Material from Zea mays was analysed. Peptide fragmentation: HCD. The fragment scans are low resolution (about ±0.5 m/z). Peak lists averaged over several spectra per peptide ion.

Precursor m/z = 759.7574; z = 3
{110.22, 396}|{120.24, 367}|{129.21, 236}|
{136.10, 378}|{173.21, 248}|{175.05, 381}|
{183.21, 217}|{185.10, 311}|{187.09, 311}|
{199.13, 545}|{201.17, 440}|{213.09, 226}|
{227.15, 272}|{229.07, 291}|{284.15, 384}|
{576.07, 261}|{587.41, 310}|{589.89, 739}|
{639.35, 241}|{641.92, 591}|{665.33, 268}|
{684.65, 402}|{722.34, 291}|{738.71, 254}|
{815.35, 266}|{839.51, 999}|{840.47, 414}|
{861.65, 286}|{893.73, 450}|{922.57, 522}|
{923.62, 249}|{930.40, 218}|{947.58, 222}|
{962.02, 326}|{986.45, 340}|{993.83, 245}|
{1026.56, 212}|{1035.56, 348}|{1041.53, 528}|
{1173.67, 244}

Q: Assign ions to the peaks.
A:
y1 175.05
y7 839.51
y8 986.45
y15 2+ 893.73
y16 2+ 962.02
y16 3+ 641.92
y17 3+ 665.33
y18 3+ 684.65
y19 3+ 722.34
b2 227.15
b3 284.15
b6 639.35
b10 1041.53
b11 2+ 589.89
a2 199.13
imm(H) 110.22
imm(F) 120.24
y7 isotope 840.47

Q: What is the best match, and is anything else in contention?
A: IIGAHFFSPAHIM[+15.9949]PLLEIVR
Estimated confidence: 99%
Next best: nothing close